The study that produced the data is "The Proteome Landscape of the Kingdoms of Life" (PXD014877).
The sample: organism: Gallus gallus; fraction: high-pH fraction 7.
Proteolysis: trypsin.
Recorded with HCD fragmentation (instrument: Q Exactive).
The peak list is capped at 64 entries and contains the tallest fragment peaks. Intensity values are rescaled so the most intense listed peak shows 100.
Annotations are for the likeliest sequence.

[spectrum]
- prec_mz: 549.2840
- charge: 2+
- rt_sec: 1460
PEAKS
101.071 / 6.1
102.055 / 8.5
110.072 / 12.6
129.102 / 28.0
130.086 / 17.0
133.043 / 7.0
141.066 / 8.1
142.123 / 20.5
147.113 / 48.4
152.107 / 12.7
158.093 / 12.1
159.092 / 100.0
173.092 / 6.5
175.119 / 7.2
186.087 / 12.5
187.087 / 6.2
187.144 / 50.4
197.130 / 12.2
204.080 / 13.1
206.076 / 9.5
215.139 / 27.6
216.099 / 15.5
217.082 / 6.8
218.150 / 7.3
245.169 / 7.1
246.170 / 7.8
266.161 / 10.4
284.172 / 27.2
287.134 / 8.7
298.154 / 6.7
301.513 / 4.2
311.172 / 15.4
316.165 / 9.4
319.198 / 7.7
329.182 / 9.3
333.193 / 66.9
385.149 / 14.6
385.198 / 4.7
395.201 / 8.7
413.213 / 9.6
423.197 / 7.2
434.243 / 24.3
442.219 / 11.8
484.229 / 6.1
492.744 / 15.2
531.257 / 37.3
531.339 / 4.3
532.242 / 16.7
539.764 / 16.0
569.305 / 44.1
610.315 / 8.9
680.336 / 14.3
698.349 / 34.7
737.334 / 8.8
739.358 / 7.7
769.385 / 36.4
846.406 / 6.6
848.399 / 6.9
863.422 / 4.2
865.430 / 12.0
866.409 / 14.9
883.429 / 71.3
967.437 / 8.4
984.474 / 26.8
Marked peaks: 147.113 (y1 +K); 284.172 (y2 +H); 413.213 (y3 +E); 569.305 (y5 +GV); 698.349 (y6 +E); 769.385 (y7 +A); 385.198 (y7++); 883.429 (y8 +N); 442.219 (y8++); 984.474 (y9 +T); 492.744 (y9++); 215.139 (b2 +LT); 329.182 (b3 +N); 129.102 (y1-H2O); 130.086 (y1-NH3); 266.161 (y2-H2O); 395.201 (y3-H2O); 680.336 (y6-H2O); 866.409 (y8-NH3); 484.229 (y9-NH3++); 197.130 (b2-H2O); 311.172 (b3-H2O); 187.144 (a2); 158.093 (internal-NA-CO); 186.087 (internal-NA); 216.099 (internal-TN); 287.134 (internal-TNA); 423.197 (internal-GVEH); 102.055 (Imm-E); 110.072 (Imm-H)
Suggested sequence: LTNAEGVEHK, confident
Mods: none; Formula: C46H76N14O17; Theoretical neutral mass: 1096.5513 Da; Intensity explained: 56%; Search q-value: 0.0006; Order not shown by the fragments: G6-V7